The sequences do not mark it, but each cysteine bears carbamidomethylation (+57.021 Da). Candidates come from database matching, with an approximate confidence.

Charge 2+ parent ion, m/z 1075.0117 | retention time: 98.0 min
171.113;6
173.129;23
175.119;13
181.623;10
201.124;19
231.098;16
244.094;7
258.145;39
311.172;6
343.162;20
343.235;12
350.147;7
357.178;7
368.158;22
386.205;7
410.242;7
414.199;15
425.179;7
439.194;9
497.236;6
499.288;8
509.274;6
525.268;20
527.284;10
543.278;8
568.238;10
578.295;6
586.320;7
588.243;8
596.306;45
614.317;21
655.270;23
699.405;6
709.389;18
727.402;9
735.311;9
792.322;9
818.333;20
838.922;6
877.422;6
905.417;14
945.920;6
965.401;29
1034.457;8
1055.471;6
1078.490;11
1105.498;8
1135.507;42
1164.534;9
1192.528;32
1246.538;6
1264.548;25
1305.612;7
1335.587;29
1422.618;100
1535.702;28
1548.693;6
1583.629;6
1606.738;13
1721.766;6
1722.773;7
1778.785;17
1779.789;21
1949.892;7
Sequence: TVGLGDAISAEGLFYSEAHPD
Confidence: secure
Elemental formula: C95H141N23O34
Calculated mass: 2148.0011 Da
Error: +3.6 ppm
Matched intensity: 74%
Cleavages seen: 18 of 20
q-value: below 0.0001
Neutral mass: 2148.009 Da
Order not shown by the fragments: T1-V2, P20-D21
Ion assignments:
171.113;6 [internal GL]
173.129;23 [a2]
175.119;13 [?]
181.623;10 [?]
201.124;19 [b2]
231.098;16 [y2]
244.094;7 [internal GDA]
258.145;39 [b3]
311.172;6 [?]
343.162;20 [internal GLGD]
343.235;12 [?]
350.147;7 [y3-H2O]
357.178;7 [internal LGDA]
368.158;22 [y3]
386.205;7 [?]
410.242;7 [b5-H2O]
414.199;15 [?]
425.179;7 [internal SEAH]
439.194;9 [y4]
497.236;6 [?]
499.288;8 [?]
509.274;6 [?]
525.268;20 [b6-H2O]
527.284;10 [?]
543.278;8 [b6]
568.238;10 [y5]
578.295;6 [?]
586.320;7 [a7]
588.243;8 [?]
596.306;45 [b7-H2O]
614.317;21 [b7]
655.270;23 [y6]
699.405;6 [a8]
709.389;18 [b8-H2O]
727.402;9 [b8]
735.311;9 [?]
792.322;9 [?]
818.333;20 [y7]
838.922;6 [?]
877.422;6 [?]
905.417;14 [?]
945.920;6 [?]
965.401;29 [y8]
1034.457;8 [?]
1055.471;6 [?]
1078.490;11 [y9]
1105.498;8 [?]
1135.507;42 [y10]
1164.534;9 [?]
1192.528;32 [?]
1246.538;6 [y11-H2O]
1264.548;25 [y11]
1305.612;7 [?]
1335.587;29 [y12]
1422.618;100 [y13]
1535.702;28 [y14]
1548.693;6 [?]
1583.629;6 [?]
1606.738;13 [y15]
1721.766;6 [y16]
1722.773;7 [y16 isotope]
1778.785;17 [y17]
1779.789;21 [y17 isotope]
1949.892;7 [?]

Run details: The origin of the sample is Cricetulus griseus. Sample conditions: strain: CHO-K1GS (non-antibody producing); material: cell pellet; medium: CD FortiCHO with 4 mM L-glutamine; treatment: cycloheximide before harvest; dose: 100 µg/ml for 5 min; time: 96 h (exponential phase). The peptides come from proteins digested with trypsin. Note that the data were acquired on Orbitrap Eclipse with HCD fragmentation.